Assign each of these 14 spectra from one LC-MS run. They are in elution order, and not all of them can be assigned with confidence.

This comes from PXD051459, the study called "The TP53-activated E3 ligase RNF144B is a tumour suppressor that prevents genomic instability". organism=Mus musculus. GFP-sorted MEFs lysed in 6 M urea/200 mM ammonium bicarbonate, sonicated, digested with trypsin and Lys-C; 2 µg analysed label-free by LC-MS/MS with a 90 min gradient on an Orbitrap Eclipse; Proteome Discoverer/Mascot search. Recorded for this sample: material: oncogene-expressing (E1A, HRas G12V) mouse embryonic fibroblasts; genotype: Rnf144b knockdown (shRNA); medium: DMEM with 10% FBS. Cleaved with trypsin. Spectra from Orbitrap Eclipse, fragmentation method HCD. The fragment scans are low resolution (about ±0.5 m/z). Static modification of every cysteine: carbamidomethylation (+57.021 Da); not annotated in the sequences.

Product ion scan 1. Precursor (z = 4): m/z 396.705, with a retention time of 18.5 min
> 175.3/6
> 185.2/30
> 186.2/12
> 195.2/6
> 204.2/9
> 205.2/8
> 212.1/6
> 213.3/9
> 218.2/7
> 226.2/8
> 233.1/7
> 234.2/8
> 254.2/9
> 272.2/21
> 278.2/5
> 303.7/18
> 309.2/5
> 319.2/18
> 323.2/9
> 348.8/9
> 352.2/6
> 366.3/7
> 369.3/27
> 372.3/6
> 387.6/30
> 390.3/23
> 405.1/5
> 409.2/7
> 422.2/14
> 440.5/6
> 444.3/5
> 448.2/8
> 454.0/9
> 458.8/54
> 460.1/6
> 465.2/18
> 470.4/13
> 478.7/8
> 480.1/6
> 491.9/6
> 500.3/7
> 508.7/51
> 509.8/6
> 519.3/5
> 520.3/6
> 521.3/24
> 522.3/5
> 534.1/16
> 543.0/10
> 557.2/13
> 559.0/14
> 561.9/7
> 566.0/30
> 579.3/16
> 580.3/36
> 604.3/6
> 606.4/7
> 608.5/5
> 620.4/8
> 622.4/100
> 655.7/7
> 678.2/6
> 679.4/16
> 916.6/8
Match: KPPMNSMR[Dimethyl]GGMPPR
Confidence in the match: high, 85%
Other candidates: other, very low, 15%
Molecular formula: C66H114N22O17S3; Protein match: RNA-binding protein EWS (Ewsr1, Q61545); Precursor neutral mass: 1582.791 Da
Assignments: 175.3 y1+, 185.2 y3++, 226.2 b2+, 254.2 y2-H2O+, 272.2 y2+, 323.2 b3+, 352.2 y3-NH3+, 369.3 y3+, 465.2 y8++, 500.3 y4+, 508.7 y9++, 543.0 b10++, 557.2 y5+, 566.0 y10++, 608.5 b11++, 622.4 y11-H2O++

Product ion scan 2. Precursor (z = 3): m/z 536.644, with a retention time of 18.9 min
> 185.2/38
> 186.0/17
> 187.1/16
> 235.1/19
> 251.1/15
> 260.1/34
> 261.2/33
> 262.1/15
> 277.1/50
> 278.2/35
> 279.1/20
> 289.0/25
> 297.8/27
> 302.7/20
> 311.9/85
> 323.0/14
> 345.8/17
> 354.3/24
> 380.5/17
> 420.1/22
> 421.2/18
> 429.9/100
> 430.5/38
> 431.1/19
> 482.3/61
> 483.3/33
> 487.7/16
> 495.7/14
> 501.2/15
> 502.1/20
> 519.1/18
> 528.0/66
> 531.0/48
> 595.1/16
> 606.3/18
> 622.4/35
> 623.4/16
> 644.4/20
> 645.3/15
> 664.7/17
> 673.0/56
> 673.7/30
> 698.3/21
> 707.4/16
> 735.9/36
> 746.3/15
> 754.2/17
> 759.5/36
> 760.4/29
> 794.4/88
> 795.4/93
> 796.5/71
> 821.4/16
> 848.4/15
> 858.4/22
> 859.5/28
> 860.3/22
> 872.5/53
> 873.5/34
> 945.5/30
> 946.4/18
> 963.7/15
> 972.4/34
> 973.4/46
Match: RLHNTIIDINNRK with an M+1 precursor
Confidence in the match: very high, 99%
Other candidates: none
Molecular formula: C68H119N25O20; Protein match: Structural maintenance of chromosomes protein 4 (Smc4, Q8CG47); Precursor neutral mass: 1606.910 Da (M+1 peak)
Assignments: 311.9 b5++, 323.0 y5++, 380.5 y6++, 482.3 b8++, 622.4 b5+, 623.4 b5+ iso1, 644.4 y5+, 759.5 y6+, 872.5 y7+, 873.5 y7+ iso1, 963.7 b8+

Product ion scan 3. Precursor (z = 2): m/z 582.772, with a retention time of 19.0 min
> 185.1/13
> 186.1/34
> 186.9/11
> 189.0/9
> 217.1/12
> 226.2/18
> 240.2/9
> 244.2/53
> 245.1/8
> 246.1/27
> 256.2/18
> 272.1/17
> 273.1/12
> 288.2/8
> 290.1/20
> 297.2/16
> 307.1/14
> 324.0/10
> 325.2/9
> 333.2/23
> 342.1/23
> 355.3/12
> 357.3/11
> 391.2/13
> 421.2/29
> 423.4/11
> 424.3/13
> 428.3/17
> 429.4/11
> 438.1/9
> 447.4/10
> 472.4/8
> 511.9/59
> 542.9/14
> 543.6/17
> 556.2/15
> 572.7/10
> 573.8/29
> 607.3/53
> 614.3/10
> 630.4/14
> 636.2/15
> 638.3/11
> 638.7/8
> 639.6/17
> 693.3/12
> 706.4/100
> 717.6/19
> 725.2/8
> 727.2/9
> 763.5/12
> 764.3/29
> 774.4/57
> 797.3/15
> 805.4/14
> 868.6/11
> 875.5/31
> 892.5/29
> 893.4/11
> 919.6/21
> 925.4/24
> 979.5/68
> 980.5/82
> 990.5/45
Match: SSDTGSSN[Deamidated]ALPK
Confidence in the match: very high, 98%
Other candidates: none
Molecular formula: C46H77N13O22; Protein match: Swi5-dependent recombination DNA repair protein 1 homolog (Sfr1, Q8BP27); Precursor neutral mass: 1163.529 Da
Assignments: 226.2 y2-H2O+, 244.2 y2+, 272.1 b3-H2O+, 290.1 b3+, 357.3 y3+, 391.2 b4+, 428.3 y4+, 573.8 precursor-H2O++, 630.4 y6+, 774.4 y8+, 875.5 y9+, 990.5 y10+

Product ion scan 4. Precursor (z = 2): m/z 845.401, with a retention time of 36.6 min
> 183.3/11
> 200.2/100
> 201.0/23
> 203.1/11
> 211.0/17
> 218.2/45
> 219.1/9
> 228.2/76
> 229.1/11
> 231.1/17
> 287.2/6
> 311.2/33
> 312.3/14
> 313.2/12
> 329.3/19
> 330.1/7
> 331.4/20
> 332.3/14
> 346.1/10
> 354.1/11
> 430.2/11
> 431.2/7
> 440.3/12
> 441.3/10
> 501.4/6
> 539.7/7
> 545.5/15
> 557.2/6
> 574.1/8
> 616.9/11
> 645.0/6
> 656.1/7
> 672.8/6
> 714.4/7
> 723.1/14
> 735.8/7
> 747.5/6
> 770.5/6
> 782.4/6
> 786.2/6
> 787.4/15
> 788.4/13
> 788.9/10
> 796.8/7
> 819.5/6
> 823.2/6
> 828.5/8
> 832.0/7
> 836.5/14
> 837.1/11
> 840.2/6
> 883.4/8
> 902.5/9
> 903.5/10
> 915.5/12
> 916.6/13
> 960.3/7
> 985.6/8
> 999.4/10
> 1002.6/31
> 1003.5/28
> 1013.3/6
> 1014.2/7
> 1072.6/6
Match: NLTEDN[Deamidated]SQNQDVIAK
Confidence in the match: low, 50%
Other candidates: NLTEDNSQ[Deamidated]NQDVIAK, very low, 15%; NLTEDNSQN[Deamidated]QDVIAK, very low, 10%; other, very low, 25%
Positional isomers that this scan does not fully resolve.
Precursor neutral mass: 1688.787 Da
Assignments (best match): 200.2 a2+, 218.2 y2+, 228.2 b2+, 311.2 b3-H2O+, 329.3 b3+, 331.4 y3+, 430.2 a4+ or y4+, 440.3 b4-H2O+, 545.5 y5+, 616.9 y11++, 770.5 y7-NH3+, 787.4 y7+, 836.5 precursor-H2O++, 903.5 b8+, 915.5 y8+, 985.6 y9-NH3+, 999.4 b9-H2O+, 1002.6 y9+

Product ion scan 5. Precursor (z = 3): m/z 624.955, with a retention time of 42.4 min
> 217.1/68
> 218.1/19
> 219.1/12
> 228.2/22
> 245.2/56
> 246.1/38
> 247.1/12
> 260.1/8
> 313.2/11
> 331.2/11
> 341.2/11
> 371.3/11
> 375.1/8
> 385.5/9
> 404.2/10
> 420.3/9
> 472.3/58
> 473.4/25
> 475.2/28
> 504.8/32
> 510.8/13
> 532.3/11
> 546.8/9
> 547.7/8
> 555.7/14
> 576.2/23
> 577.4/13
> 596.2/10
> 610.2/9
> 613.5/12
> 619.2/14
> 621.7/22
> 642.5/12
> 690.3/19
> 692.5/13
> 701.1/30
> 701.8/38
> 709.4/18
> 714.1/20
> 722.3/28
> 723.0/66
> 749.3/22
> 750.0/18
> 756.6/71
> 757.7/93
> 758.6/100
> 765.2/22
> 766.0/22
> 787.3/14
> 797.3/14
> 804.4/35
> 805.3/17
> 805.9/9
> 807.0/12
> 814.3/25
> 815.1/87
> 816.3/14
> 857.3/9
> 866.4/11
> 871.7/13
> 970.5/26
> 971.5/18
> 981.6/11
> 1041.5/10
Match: MLVQCMQ[Deamidated]DQEHPSIR
Confidence in the match: low, 60%
Other candidates: MLVQ[Deamidated]CMQDQEHPSIR, very low, 20%; MLVQCMQDQEHPSIR with an M+1 precursor, very low, 15%
Protein match: Importin-5 (Ipo5, Q8BKC5); Precursor neutral mass: 1871.843 Da
Assignments (best match): 217.1 a2+, 245.2 b2+, 375.1 y3+, 472.3 y4+ or b4+, 510.8 y12+++, 555.7 y9++, 619.2 precursor-H2O+++, 621.7 y10++, 692.5 b11-H2O++ or y11-H2O++, 701.1 y11++ or b11++, 750.0 b12++, 815.1 y13++, 866.4 y7+, 871.7 y14++, 981.6 y8+

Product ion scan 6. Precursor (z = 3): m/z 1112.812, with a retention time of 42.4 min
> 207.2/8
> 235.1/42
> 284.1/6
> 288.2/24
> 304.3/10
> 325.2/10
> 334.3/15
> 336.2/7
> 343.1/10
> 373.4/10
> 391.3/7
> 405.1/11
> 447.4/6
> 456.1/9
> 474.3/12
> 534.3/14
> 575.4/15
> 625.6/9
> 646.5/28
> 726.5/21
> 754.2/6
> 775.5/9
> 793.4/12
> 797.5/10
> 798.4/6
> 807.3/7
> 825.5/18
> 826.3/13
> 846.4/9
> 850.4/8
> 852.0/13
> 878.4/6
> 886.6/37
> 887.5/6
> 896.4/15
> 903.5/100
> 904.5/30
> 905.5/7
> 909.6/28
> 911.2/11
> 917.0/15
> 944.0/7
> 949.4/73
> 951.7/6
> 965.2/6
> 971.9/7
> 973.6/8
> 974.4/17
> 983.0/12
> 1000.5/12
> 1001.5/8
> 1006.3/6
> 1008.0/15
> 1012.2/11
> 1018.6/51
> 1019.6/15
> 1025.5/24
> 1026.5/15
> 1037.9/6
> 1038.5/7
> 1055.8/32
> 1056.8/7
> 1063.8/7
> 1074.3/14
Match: TAMSTPHVAEPAENEHDEQDEN[Deamidated]GAEASAELR
Confidence in the match: high, 90%
Other candidates: none
Molecular formula: C134H206N40O58S; Protein match: Moesin (Msn, P26041); Precursor neutral mass: 3335.414 Da
Assignments: 288.2 y2+, 304.3 b3+, 391.3 b4+, 474.3 b5-H2O+, 575.4 y5+, 646.5 y6+, 726.5 b7+, 775.5 y7+, 797.5 a8+, 825.5 b8+, 846.4 y8+, 852.0 b16++, 878.4 b9-H2O+, 886.6 y16++, 896.4 b9+, 903.5 y9+, 904.5 y9+ iso1, 909.6 b17++, 917.0 y25+++, 949.4 y26+++, 974.4 b28+++ or b18++, 983.0 y27+++, 1000.5 y10-H2O+, 1008.0 y18++, 1018.6 y10+, 1019.6 y10+ iso1, 1025.5 b10+, 1026.5 b10+ iso1, 1037.9 b19++, 1055.8 y29+++

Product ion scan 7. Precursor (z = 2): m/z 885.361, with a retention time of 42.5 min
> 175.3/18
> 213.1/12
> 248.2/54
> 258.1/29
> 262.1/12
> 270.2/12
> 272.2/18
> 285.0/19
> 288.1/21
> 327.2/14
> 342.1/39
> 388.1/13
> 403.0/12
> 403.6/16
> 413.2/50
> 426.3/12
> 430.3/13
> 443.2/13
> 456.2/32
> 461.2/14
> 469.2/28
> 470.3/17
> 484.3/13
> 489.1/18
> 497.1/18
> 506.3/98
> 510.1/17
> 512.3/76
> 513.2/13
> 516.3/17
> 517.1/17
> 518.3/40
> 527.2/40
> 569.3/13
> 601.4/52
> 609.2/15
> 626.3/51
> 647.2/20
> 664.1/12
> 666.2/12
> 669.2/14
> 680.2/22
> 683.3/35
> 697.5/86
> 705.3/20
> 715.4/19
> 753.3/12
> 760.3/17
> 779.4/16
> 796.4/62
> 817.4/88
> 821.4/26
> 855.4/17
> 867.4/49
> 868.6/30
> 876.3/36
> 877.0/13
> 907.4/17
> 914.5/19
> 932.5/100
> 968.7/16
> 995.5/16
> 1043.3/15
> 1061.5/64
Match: SCTGESSEN[Deamidated]GLEDIDR
Confidence in the match: very high, 98%
Other candidates: none
Molecular formula: C67H108N20O34S; Protein match: Ribosome quality control complex subunit TCF25 (Tcf25, Q8R3L2); Precursor neutral mass: 1768.707 Da
Assignments: 248.2 b2+, 388.1 b4-H2O+, 517.1 b5-H2O+, 518.3 y4+, 647.2 y5+, 683.3 y12++, 760.3 y6+, 817.4 y7+, 876.3 precursor-H2O++, 914.5 y8-H2O+, 932.5 y8+, 1061.5 y9+

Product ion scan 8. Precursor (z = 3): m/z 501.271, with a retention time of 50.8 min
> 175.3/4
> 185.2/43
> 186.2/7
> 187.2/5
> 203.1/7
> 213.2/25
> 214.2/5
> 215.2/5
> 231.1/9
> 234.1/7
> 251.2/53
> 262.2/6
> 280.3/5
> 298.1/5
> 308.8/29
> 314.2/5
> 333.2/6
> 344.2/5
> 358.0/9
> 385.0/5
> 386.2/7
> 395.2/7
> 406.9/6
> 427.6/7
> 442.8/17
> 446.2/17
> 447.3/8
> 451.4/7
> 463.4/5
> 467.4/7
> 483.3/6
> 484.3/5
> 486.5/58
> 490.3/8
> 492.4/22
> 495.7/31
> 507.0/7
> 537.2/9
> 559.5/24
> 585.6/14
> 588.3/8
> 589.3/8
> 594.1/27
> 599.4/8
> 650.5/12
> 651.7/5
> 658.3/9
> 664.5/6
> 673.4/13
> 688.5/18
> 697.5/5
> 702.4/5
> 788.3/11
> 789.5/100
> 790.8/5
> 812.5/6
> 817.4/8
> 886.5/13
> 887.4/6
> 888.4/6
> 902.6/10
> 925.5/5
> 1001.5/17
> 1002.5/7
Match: MAATAAVPGAAAGRASK with an M+1 precursor
Confidence in the match: very high, 98%
Other candidates: none
Molecular formula: C62H109N21O20S; Protein match: Translation initiation factor eIF2B subunit epsilon (Eif2b5, Q8CHW4); Precursor neutral mass: 1500.791 Da (M+1 peak)
Assignments: 185.2 b2-H2O+, 203.1 b2+, 231.1 y4++, 234.1 y2+, 308.8 b7++, 446.2 b5+, 492.4 b12++, 589.3 y6+, 788.3 y9+

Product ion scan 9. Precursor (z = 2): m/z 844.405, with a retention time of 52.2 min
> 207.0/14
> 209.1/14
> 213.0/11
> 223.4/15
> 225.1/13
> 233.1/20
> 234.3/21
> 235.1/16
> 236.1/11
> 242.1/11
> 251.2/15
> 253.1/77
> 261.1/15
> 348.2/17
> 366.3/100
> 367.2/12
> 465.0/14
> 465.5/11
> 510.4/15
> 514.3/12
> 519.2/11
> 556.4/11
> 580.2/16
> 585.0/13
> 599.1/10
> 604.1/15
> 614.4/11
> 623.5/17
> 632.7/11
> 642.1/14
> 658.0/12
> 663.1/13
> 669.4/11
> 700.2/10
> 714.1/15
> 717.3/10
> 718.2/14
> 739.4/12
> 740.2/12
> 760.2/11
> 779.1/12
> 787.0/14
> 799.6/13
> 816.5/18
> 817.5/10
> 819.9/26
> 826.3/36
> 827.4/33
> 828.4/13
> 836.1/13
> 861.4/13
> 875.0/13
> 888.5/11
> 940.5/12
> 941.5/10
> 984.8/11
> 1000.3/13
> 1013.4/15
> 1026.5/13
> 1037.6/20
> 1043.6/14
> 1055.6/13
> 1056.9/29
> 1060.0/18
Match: DHLVN[Deamidated]AYNHLFESK
Confidence in the match: high, 95%
Other candidates: none
Molecular formula: C76H110N20O24; Protein match: Peptidyl-prolyl cis-trans isomerase FKBP3 (Fkbp3, Q62446); Precursor neutral mass: 1686.795 Da
Assignments: 225.1 a2+, 234.3 y2+, 253.1 b2+, 348.2 b3-H2O+, 366.3 b3+, 367.2 b3+ iso1, 510.4 y4+, 580.2 b5+, 623.5 y5+, 1037.6 y8+

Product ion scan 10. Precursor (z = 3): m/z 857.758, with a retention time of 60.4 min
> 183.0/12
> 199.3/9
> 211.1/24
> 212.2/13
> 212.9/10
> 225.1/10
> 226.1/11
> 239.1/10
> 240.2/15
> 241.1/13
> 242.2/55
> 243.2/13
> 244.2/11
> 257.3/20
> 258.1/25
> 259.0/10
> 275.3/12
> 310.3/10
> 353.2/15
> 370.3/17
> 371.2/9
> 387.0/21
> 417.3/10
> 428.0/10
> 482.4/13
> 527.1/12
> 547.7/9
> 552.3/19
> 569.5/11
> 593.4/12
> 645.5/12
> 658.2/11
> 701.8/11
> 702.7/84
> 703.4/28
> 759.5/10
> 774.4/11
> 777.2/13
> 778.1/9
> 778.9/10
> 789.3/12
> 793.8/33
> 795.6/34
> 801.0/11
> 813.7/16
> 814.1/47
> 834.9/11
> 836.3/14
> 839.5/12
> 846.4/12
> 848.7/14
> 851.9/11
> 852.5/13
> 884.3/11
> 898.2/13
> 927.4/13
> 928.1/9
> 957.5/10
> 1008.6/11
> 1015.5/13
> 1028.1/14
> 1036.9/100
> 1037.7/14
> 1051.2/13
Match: LQQEGTEN[Deamidated]ERIEQLQEQLEQK
Confidence in the match: low, 55%
Other candidates: LQQEGTENERIEQ[Deamidated]LQEQLEQK, very low, 20%; LQQ[Deamidated]EGTENERIEQLQEQLEQK, very low, 10%; LQQEGTENERIEQLQEQLEQK with an M+1 precursor, very low, 5%
Protein match: Protein Hook homolog 1 (Hook1, Q8BIL5); Precursor neutral mass: 2570.252 Da
Assignments (best match): 225.1 b2-NH3+, 242.2 b2+, 258.1 y2-NH3+, 275.3 y2+, 353.2 b3-NH3+, 370.3 b3+, 645.5 y5+, 774.4 y6+, 778.9 b13++, 851.9 precursor-H2O+++, 1008.6 y16++, 1015.5 y8+, 1028.1 b17++ or y17-H2O++, 1036.9 y17++

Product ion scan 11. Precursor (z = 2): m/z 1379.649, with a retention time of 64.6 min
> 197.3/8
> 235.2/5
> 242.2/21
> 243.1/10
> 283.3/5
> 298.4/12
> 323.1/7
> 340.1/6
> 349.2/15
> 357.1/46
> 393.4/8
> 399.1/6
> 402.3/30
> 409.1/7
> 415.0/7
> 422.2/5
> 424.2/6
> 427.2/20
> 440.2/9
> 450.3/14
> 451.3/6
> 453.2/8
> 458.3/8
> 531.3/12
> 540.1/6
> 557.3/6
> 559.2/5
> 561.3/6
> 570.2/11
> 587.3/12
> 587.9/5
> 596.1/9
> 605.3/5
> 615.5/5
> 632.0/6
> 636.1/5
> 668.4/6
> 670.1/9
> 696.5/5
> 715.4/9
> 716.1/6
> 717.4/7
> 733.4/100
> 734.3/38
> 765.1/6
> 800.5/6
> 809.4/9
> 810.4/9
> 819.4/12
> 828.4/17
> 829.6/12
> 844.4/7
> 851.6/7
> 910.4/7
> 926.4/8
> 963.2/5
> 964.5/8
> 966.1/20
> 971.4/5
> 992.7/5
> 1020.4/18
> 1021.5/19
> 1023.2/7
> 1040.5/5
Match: LQCPVTEPGQGILENTGTEPGETSDK with an M+1 precursor
Confidence in the match: high, 85%
Other candidates: other, very low, 15%
Molecular formula: C114H185N31O46S; Protein match: Splicing regulator SDE2 (Sde2, Q8K1J5); Precursor neutral mass: 2757.283 Da (M+1 peak)
Assignments: 242.2 b2+, 349.2 y3+, 402.3 b3+, 450.3 y4+, 561.3 y5-H2O+, 715.4 y7-H2O+, 733.4 y7+, 734.3 y7+ iso1, 800.5 a7+, 810.4 b7-H2O+, 828.4 b7+, 829.6 b7+ iso1, 844.4 y8-H2O+, 964.5 b9-H2O+, 1020.4 y10+

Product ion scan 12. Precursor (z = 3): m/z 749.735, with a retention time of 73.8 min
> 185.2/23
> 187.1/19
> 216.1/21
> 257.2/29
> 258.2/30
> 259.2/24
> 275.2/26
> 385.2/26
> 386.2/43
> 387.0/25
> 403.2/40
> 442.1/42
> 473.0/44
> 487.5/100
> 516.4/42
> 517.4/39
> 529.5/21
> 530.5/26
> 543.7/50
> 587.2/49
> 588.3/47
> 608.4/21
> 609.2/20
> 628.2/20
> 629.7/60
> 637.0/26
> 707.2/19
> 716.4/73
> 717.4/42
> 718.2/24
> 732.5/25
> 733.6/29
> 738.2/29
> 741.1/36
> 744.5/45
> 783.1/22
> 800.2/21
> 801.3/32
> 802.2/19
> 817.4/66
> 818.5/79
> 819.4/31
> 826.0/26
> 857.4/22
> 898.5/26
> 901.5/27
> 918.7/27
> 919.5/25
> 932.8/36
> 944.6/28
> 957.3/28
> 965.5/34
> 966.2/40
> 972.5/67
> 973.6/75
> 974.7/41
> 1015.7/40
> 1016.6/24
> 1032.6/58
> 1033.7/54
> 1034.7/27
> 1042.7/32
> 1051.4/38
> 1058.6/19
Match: FGIIRPGCALEN[Deamidated]TTSILQQK
Confidence in the match: low, 50%
Other candidates: FGIIRPGCALENTTSILQQK with an M+1 precursor, very low, 30%; other, very low, 20%
Protein match: Threonylcarbamoyl-AMP synthase (Yrdc, Q3U5F4); Precursor neutral mass: 2246.183 Da
Assignments (best match): 187.1 b2-H2O+, 257.2 y2-H2O+, 258.2 y2-NH3+, 275.2 y2+, 385.2 y3-H2O+, 403.2 y3+, 516.4 y4+, 543.7 b10++, 587.2 b5+, 716.4 y6+, 717.4 y6+ iso1, 817.4 y7+, 857.4 b16-H2O++, 901.5 b8+, 918.7 y8+, 965.5 y17++, 972.5 b9+, 1051.4 b19++

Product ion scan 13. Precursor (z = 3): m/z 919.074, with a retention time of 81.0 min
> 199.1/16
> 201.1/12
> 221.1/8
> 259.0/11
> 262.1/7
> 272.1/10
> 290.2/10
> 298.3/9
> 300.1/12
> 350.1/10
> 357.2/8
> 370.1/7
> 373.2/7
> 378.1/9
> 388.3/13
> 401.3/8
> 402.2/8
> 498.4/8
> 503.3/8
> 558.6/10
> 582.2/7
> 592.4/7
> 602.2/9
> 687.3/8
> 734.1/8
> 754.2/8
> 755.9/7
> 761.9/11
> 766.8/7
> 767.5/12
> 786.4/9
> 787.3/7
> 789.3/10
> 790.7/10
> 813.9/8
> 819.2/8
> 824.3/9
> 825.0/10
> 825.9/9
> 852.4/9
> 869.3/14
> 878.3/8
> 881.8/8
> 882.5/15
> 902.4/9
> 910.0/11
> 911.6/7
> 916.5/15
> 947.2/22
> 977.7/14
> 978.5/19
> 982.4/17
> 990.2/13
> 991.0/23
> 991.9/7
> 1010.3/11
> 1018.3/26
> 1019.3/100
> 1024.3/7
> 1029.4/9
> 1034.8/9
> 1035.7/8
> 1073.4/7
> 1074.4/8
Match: EEDMLSGTEADAGCGLSDPNLTLSSGK with an M+1 precursor
Confidence in the match: low, 45%
Other candidates: other, low, 55%
Precursor neutral mass: 2754.200 Da (M+1 peak)
Assignments: 259.0 b2+, 378.1 y4+, 592.4 y6+, 789.3 y16++, 881.8 y18++, 916.5 y9+

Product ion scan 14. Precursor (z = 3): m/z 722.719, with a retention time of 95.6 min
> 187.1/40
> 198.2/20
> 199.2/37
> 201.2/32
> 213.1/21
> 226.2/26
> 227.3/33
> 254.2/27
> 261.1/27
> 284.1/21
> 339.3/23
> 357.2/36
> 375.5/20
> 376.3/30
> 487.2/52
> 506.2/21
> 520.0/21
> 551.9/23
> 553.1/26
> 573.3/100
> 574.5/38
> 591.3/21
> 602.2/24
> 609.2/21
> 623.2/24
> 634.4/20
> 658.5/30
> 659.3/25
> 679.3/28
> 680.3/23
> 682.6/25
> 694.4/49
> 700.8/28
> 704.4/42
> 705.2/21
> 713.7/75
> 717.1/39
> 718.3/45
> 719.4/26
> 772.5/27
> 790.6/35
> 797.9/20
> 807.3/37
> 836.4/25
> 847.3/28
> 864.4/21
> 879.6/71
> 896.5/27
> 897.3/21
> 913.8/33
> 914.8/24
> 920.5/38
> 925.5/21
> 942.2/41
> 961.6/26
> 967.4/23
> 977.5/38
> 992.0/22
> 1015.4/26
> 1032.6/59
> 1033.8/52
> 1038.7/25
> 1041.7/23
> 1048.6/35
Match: VSWIHGKHSAAAAAPSPPPAGR with an M+1 precursor
Confidence in the match: high, 90%
Other candidates: none
Molecular formula: C97H149N31O26; Protein match: Scavenger receptor class F member 2 (Scarf2, P59222); Precursor neutral mass: 2165.135 Da (M+1 peak)
Assignments: 187.1 b2+, 623.2 b5+ or b12++, 679.3 y15++, 694.4 b14++, 920.5 y10+, 967.4 b20++, 1015.4 b9-NH3+, 1032.6 b9+